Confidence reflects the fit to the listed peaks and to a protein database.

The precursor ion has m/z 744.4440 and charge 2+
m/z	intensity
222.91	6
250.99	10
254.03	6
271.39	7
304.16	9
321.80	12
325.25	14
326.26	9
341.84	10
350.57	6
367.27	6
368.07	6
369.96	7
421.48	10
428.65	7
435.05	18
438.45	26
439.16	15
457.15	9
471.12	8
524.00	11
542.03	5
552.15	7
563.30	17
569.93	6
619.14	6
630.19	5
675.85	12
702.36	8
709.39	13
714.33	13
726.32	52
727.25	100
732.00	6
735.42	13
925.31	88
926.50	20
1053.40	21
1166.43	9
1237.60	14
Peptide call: HIALKPEGTAPVVR (fairly confident)
Formula: C67H114N20O18
Precursor error: +7.7 ppm
Explained intensity: 38%
Cleavages seen: 6 of 13
Protein: Histidine--tRNA ligase (hisS, A0A2T5IKC9)
Residues: 74-87
Measured neutral mass: 1486.873 Da
Explained peaks:
y7^2: 350.57
y9 +PE: 925.31
y10 +K: 1053.40
y11 +L: 1166.43
y12 +A: 1237.60
y12^2: 619.14
y13^2 +I: 675.85
b2 +HI: 250.99
b4 +AL: 435.05
b5 +K: 563.30
a2: 222.91
precursor-H2O^2: 735.42
y9 M+1: 926.50

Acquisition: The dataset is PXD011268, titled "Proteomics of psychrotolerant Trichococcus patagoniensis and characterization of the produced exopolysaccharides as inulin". Biological source: Trichococcus patagoniensis. The sample: strain: DSM 18806T; material: cells; treatment: growth at 0 °C; extract: French press lysate, in-gel tryptic digest; fraction: gel slice c. The proteins were cleaved with trypsin. The spectra come from LTQ Orbitrap, and fragmentation was by CID. Fragment tolerance: 0.5 m/z.